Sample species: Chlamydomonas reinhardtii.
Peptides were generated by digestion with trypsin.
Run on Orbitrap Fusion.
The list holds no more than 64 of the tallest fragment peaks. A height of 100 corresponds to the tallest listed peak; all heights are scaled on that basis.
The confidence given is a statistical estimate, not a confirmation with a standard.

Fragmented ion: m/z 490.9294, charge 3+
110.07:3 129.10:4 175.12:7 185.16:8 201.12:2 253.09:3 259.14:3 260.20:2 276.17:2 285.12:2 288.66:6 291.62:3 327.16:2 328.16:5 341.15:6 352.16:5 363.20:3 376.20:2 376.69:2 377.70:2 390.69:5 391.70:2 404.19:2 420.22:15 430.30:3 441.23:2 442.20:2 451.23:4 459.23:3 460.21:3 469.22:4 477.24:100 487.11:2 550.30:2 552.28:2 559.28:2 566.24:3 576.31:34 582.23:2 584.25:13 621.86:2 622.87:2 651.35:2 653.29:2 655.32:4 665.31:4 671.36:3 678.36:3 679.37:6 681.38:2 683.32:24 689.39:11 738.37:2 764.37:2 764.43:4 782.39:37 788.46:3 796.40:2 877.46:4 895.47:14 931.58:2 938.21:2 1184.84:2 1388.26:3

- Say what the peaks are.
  {"110.07": "Imm-H", "175.12": "y(1)", "201.12": "internal TV", "253.09": "internal HD", "259.14": "y(2)-NH3", "276.17": "y(2)", "288.66": "y(6)^2", "352.16": "internal VHD", "363.20": "y(3)", "391.70": "b(7)^2", "420.22": "y(4)", "441.23": "a(4)", "451.23": "internal VHDV", "459.23": "y(5)-H2O", "460.21": "y(5)-NH3", "469.22": "b(4)", "477.24": "y(5)", "559.28": "y(6)-NH3", "566.24": "b(5)-H2O", "576.31": "y(6)", "584.25": "b(5)", "655.32": "a(6)", "665.31": "b(6)-H2O", "683.32": "b(6)", "689.39": "y(7)", "764.37": "b(7)-H2O", "782.39": "b(7)", "788.46": "y(8)", "877.46": "b(8)-H2O", "895.47": "b(8)"}

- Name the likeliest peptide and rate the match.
  - MTVHDVVLVGGSTR (confident, 99%)